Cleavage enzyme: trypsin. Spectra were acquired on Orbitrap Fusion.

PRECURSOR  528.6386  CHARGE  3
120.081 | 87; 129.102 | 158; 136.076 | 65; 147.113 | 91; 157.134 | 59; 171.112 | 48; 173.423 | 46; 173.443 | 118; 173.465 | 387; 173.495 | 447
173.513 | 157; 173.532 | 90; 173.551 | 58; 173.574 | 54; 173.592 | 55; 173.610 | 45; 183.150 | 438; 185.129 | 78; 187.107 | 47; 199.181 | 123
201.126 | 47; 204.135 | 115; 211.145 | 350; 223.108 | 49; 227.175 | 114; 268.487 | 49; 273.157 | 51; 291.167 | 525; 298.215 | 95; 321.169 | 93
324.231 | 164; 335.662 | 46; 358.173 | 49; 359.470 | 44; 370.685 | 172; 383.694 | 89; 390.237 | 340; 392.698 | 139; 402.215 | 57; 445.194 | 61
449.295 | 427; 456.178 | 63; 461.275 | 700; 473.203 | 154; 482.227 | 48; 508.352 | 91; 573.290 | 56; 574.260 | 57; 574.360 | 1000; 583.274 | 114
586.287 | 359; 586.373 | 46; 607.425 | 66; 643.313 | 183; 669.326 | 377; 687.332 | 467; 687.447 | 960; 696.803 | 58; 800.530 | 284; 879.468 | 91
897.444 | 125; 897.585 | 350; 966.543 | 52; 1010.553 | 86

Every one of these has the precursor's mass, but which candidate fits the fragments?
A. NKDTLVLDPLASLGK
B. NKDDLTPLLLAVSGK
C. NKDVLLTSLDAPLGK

The answer is NKDDLTPLLLAVSGK, option B. b and y ions with a match: 3 for A, 16 for B and 3 for C.

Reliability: 0.99
Peak assignments:
147.11,y1
204.14,y2
291.17,y3
390.24,y4
461.28,y5
574.36,y6
687.45,y7
800.53,y8
897.59,y9
449.30,y9²⁺
358.17,b3
473.20,b4
586.29,b5
687.33,b6
392.70,b7²⁺
1010.55,b9
129.10,y1-H2O
187.11,y2-NH3
273.16,y3-H2O
456.18,b4-NH3
669.33,b6-H2O
335.66,b6-NH3²⁺
383.69,b7-H2O²⁺
879.47,b8-H2O
157.13,internal LA-CO
171.11,internal AV
183.15,internal PL-CO
185.13,internal LA
199.18,internal LL-CO
211.15,internal PL
227.18,internal LL
298.22,internal LLA
324.23,internal PLL
445.19,internal DDLT
508.35,internal PLLLA
607.43,internal PLLLAV